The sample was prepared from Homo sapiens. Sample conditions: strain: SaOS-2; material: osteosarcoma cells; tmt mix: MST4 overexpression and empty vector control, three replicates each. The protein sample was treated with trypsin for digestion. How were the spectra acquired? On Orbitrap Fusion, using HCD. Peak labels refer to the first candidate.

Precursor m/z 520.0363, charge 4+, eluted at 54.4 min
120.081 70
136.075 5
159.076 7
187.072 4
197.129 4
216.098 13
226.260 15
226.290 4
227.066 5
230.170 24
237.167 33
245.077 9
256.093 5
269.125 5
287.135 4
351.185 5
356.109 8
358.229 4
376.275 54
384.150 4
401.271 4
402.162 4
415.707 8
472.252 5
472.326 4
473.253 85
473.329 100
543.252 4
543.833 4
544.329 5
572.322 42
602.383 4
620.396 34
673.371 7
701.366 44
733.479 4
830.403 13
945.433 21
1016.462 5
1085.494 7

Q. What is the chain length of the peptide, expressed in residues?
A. Residues: 15.

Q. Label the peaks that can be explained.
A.
473.329,y2
473.253,b3
120.081,F immonium
376.275,y1
701.366,b5
572.322,b4
620.396,y3
237.167,y2++
230.170,whole tag
945.433,b7
830.403,b6
216.098,int SQ
245.077,int ED
673.371,a5
159.076,int AS
1085.494,b9-H2O
227.066,int ED-H2O
269.125,int ASQ-H2O
1016.462,b8
544.329,a4
358.229,b2
602.383,y3-H2O
187.072,int DA
402.162,int DASQ
733.479,y4
287.135,int ASQ

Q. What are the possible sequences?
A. (+229.16)-AGDVEEDASQLIFPK(+229.16) (very high)

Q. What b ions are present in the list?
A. b2, b3, b4, b5, b6, b7 and b8.

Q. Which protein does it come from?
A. DNA-directed RNA polymerase II subunit RPB4 (POLR2D, O15514), residues 10 to 24.

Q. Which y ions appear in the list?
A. y1, y2, y3 and y4.